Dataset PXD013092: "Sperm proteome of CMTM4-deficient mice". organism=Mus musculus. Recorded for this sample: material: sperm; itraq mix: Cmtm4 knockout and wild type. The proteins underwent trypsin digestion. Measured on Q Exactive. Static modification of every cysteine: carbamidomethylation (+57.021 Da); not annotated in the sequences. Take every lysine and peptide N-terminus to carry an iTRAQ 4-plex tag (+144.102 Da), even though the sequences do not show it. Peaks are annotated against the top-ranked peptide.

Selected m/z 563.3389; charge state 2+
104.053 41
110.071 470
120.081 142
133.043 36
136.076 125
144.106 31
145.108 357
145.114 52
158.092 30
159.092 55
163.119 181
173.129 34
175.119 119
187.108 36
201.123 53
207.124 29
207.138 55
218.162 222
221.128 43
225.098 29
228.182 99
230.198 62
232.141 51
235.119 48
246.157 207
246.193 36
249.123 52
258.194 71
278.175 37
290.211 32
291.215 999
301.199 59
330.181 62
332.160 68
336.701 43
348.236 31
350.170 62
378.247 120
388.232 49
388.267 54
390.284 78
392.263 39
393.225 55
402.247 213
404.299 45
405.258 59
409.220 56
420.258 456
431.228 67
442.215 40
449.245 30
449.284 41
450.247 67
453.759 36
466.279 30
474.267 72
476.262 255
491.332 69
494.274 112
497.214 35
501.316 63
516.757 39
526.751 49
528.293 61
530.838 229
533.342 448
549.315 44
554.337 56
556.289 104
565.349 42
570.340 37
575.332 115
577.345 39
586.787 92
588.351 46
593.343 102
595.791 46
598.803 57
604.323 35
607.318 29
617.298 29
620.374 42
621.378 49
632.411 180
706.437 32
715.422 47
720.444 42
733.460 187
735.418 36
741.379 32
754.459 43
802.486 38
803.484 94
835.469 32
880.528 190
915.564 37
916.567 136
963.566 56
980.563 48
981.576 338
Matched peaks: 291.215 [y1 +K], 420.258 [y2 +E], 533.342 [y3 +I], 632.411 [y4 +V], 733.460 [y5 +T], 880.528 [y6 +F], 246.157 [b1 +T], 393.225 [b2 +F], 494.274 [b3 +T], 593.343 [b4 +V], 835.469 [b6 +IE], 402.247 [y2-H2O], 476.262 [b3-H2O], 575.332 [b4-H2O], 218.162 [a1], 466.279 [a3], 565.349 [a4], 554.337 [precursor-H2O^2], 173.129 [int TV-CO], 201.123 [int TV], 221.128 [int FT-CO], 249.123 [int FT], 120.081 [Imm-F], 145.108 [tag ion]
Matches:
  TFTVIEK | very high, 99%
PTMs: only the fixed ones | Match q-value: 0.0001 | Protein: Delta(3,5)-Delta(2,4)-dienoyl-CoA isomerase, mitochondrial (Ech1, O35459) | Location: 151-157 | Organism: Mus musculus | Order taken from the database: none